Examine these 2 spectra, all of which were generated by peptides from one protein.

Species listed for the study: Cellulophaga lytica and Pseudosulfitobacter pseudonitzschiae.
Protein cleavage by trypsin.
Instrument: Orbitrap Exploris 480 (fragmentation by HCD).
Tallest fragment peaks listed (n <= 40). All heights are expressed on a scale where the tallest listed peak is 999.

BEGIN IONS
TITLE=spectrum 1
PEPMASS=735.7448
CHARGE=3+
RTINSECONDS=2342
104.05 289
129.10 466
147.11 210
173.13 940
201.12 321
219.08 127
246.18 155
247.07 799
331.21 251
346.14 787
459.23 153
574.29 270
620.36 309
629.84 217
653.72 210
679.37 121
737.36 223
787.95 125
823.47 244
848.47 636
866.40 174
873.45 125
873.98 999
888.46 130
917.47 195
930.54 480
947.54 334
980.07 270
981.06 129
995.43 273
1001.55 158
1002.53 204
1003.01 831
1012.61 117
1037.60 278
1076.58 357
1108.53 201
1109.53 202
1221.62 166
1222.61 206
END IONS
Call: MDVLTAKELKEVIDSSSLVK
Match probability: 99%
Ion assignments: 104.05 -> M immonium, 129.10 -> y(1)-18, 147.11 -> y(1), 219.08 -> a(2), 246.18 -> y(2), 247.07 -> b(2), 346.14 -> b(3), 459.23 -> b(4), 620.36 -> y(6), 629.84 -> b(11)^2, 653.72 -> y(18)^3, 679.37 -> b(12)^2, 787.95 -> y(14)^2, 823.47 -> y(15)^2, 848.47 -> y(8), 873.98 -> y(16)^2, 888.46 -> b(8), 930.54 -> y(17)^2, 947.54 -> y(9), 980.07 -> y(18)^2, 1001.55 -> b(9), 1037.60 -> y(19)^2, 1076.58 -> y(10)
Likely interfering peptide: SLGNSPDALKLIEEYGADGVR [z=3] - 201.12 -> b(2), 331.21 -> y(3), 574.29 -> y(6), 737.36 -> y(7), 866.40 -> y(8), 1108.53 -> y(10), 1221.62 -> y(11)

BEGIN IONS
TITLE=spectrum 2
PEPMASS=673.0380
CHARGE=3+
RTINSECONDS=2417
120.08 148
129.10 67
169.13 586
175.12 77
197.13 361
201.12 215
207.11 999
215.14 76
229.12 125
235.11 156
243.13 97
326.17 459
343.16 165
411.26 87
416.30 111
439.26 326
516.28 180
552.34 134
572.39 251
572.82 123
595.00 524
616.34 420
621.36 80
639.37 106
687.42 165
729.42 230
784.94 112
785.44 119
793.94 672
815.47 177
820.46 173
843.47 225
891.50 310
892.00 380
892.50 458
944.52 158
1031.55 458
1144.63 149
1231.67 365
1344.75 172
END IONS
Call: SFPVEILSLSEQDGVKLR
Match probability: 99%
Ion assignments: 120.08 -> F immonium, 169.13 -> PV-28 internal, 175.12 -> y(1), 197.13 -> PV internal, 201.12 -> LS internal, 207.11 -> a(2), 215.14 -> EI-28 internal, 229.12 -> VE internal, 235.11 -> b(2), 243.13 -> EI internal, 326.17 -> PVE internal, 416.30 -> y(3), 439.26 -> PVEI internal, 516.28 -> y(9)^2, 552.34 -> PVEIL internal, 572.39 -> y(5), 572.82 -> y(10)^2, 595.00 -> y(16)^3, 616.34 -> y(11)^2, 639.37 -> PVEILS internal, 687.42 -> y(6), 729.42 -> y(13)^2, 784.94 -> y(14)-18^2, 785.44 -> y(14)-17^2, 793.94 -> y(14)^2, 815.47 -> y(7), 843.47 -> y(15)^2, 892.00 -> y(16)^2, 892.50 -> y(16)^2 iso1, 944.52 -> y(8), 1031.55 -> y(9), 1144.63 -> y(10), 1231.67 -> y(11), 1344.75 -> y(12)

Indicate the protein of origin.
Helicase HerA-like C-terminal domain-containing protein (Celly_2192, F0RF38, Cellulophaga lytica).

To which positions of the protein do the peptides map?
SFPVEILSLSEQDGVKLR (115-132), MDVLTAKELKEVIDSSSLVK (411-430).

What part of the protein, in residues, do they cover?
Residue count: 38 covered of 502 total (8%).